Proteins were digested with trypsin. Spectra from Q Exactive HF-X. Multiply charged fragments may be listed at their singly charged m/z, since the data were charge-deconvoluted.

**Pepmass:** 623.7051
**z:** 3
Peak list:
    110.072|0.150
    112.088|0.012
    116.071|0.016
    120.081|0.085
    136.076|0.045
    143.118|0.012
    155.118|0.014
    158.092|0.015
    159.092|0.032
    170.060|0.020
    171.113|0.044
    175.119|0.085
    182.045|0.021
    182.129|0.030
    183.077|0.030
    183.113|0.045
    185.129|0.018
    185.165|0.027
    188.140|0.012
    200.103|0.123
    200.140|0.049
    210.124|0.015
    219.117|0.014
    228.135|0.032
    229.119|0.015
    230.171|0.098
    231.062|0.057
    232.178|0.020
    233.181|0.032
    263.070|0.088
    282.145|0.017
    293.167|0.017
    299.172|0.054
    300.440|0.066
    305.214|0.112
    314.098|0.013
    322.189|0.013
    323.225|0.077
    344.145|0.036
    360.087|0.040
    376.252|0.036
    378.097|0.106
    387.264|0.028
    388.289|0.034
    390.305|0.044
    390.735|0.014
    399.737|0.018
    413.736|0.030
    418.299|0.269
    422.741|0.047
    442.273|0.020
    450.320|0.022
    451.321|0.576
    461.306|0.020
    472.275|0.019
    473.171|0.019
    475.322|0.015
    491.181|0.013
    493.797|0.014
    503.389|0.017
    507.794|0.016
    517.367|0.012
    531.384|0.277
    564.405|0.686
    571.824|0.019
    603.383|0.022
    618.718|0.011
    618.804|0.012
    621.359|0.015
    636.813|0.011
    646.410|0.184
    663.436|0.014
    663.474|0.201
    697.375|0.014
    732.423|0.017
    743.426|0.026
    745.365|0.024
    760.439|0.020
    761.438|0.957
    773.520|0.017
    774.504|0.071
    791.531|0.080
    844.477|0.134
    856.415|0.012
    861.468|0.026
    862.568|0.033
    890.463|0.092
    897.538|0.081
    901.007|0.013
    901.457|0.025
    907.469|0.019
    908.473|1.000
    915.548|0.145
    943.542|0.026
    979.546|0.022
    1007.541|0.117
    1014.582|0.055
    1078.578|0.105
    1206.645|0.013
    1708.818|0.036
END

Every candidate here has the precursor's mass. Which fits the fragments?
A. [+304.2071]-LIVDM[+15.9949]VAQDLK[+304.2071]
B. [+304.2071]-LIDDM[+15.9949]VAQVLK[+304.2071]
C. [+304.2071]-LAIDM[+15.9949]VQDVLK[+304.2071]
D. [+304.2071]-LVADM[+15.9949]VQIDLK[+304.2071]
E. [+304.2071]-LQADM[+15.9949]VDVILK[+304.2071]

Option B. Match counts for b and y ions: 4 for A, 13 for B, 5 for C, 4 for D and 4 for E.

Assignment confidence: firm, 99%
Peak labels:
143.12	VA-CO internal
171.11	VA internal
200.10	AQ internal
200.14	QV-CO internal
228.14	QV internal
229.12	ID internal
231.06	DD internal
263.07	DM[+15.9949] internal
299.17	VAQ internal
305.21	intact tag
344.15	IDD internal
378.10	DDM[+15.9949] internal
390.31	a1
418.30	b1
451.32	y1
491.18	IDDM[+15.9949] internal
503.39	a2
531.38	b2
564.41	y2
646.41	b3
663.47	y3
743.43	b4-H2O
761.44	b4
773.52	y4-H2O
774.50	y4-NH3
791.53	y4
844.48	b5-CH4SO
862.57	y5
890.46	b5-H2O
908.47	b5
943.54	b6-CH4SO
979.55	a6
1007.54	b6
1014.58	b7-CH4SO
1078.58	b7
1206.65	b8